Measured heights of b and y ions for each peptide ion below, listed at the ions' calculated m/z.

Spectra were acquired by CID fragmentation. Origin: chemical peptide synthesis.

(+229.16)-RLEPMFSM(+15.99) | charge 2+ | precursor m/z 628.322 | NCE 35
(253.09 200) [y2]
(386.27 400) [b1]
(400.15 200) [y3]
(428.75 200) [b5++]
(499.36 400) [b2]
(502.28 799) [b6++]
(545.80 999) [b7++]
(856.49 400) [b5]
(1003.56 400) [b6]
(1090.59 200) [b7]

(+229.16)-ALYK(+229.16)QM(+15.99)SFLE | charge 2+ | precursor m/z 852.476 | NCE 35
(301.21 80) [b1]
(414.29 100) [b2]
(531.84 110) [b5++]
(564.30 10) [y7++]
(577.35 70) [b3]
(605.36 130) [b6++]
(642.28 30) [y5]
(648.87 130) [b7++]
(702.38 20) [y9++]
(722.41 569) [b8++]
(770.34 60) [y6]
(778.95 999) [b9++]
(934.61 90) [b4]
(1062.67 60) [b5]
(1127.60 60) [y7]
(1209.71 10) [b6]
(1290.66 70) [y8]
(1403.74 50) [y9]

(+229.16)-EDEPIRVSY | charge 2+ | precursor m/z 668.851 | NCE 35
(269.11 30) [y2]
(359.21 110) [b1]
(367.71 20) [y6++]
(474.24 999) [b2]
(485.26 360) [b6++]
(524.28 40) [y4]
(534.80 60) [b7++]
(578.31 280) [b8++]
(603.28 569) [b3]
(637.37 50) [y5]
(700.34 100) [b4]
(734.42 589) [y6]
(813.42 140) [b5]
(863.46 769) [y7]
(978.49 120) [y8]

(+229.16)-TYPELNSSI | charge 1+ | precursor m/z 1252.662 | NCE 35
(494.28 659) [b2]
(533.29 30) [y5]
(591.33 20) [b3]
(720.38 909) [b4]
(759.39 569) [y7]
(833.46 709) [b5]
(922.45 529) [y8]
(947.50 999) [b6]
(1034.54 669) [b7]
(1121.57 679) [b8]

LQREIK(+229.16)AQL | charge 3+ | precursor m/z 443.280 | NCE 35
(132.10 30) [y1]
(199.63 60) [b3++]
(242.15 100) [b2]
(260.16 40) [y2]
(320.69 40) [b5++]
(331.20 60) [y3]
(398.25 30) [b3]
(401.27 30) [y5++]
(465.79 10) [y6++]
(499.32 390) [b6++]
(527.29 30) [b4]
(534.84 669) [b7++]
(543.85 330) [y7++]
(598.87 999) [b8++]
(607.87 130) [y8++]
(640.38 10) [b5]
(688.46 30) [y4]